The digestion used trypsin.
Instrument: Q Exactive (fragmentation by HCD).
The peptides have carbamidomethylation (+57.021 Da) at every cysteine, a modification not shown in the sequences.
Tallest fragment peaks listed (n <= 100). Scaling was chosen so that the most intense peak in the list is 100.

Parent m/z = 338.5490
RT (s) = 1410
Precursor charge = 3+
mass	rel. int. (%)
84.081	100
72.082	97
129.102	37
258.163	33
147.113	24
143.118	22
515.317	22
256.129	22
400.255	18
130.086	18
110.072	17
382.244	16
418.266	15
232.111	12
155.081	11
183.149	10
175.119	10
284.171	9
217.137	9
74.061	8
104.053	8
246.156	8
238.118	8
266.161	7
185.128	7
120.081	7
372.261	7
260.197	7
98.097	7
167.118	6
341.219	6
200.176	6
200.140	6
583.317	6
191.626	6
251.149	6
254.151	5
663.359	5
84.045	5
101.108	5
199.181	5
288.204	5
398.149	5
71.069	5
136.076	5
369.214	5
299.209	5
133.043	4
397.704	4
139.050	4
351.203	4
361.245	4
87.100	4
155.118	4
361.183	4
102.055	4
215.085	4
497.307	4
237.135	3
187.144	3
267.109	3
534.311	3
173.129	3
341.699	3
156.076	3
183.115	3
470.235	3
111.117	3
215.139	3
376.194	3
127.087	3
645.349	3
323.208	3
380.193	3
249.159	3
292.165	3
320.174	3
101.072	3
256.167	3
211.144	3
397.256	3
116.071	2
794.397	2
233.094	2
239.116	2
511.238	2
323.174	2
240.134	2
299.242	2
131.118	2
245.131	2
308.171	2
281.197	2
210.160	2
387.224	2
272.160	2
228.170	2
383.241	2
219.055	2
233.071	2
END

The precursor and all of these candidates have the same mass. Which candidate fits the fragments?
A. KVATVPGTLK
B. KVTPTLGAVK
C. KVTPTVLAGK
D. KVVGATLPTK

KVATVPGTLK, option A. Totals of matched b and y ions: 10 for A, 3 for B, 3 for C and 3 for D.

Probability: 99%
Fragment matches:
- 84.081: Imm-K-NH3
- 72.082: Imm-V
- 129.102: y1-H2O
- 258.163: y5²⁺
- 147.113: y1
- 515.317: y5
- 256.129: int. PGT
- 400.255: b4
- 130.086: y1-NH3
- 382.244: b4-H2O
- 418.266: y4
- 74.061: y1²⁺
- 238.118: int. PGT-H2O
- 372.261: a4
- 260.197: y2
- 200.176: a2
- 191.626: b4-H2O²⁺
- 254.151: int. VPG
- 101.108: a1
- 369.214: b8-NH3²⁺
- 299.209: b3
- 361.245: y3
- 497.307: y5-H2O
- 249.159: y5-H2O²⁺
- 211.144: b2-NH3
- 281.197: b3-H2O
- 210.160: b2-H2O
- 272.160: int. VAT
- 228.170: b2